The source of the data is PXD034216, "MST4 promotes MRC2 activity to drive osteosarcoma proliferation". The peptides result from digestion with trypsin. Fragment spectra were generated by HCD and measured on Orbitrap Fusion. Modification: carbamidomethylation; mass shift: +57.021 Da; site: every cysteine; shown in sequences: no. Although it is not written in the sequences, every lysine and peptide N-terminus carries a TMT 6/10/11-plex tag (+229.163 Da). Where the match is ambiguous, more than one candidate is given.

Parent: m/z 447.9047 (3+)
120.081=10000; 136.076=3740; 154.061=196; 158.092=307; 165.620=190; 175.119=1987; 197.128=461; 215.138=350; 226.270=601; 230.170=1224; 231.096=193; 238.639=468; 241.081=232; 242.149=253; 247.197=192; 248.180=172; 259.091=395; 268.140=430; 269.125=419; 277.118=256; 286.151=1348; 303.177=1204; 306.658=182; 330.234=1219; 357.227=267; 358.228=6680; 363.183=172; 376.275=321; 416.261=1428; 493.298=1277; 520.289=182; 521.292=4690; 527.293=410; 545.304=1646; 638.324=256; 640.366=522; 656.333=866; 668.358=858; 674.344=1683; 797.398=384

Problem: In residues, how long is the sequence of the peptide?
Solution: Number of residues: 8.

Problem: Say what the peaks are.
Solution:
mz,ion
120.081,imm F
136.076,imm Y
158.092,y1-NH3
175.119,y1
230.170,whole tag
231.096,int(EE-CO)
241.081,int(EE-H2O)
242.149,int(IQ)
259.091,int(EE)
277.118,int(FE)
286.151,y2-NH3
303.177,y2
330.234,a1
358.228,b1
416.261,y3
493.298,a2
521.292,b2
527.293,y4-H2O
545.304,y4
640.366,a3
656.333,y5-H2O
668.358,b3
674.344,y5
797.398,b4

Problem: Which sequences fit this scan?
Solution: QYFEEIQR
ID confidence: 0.99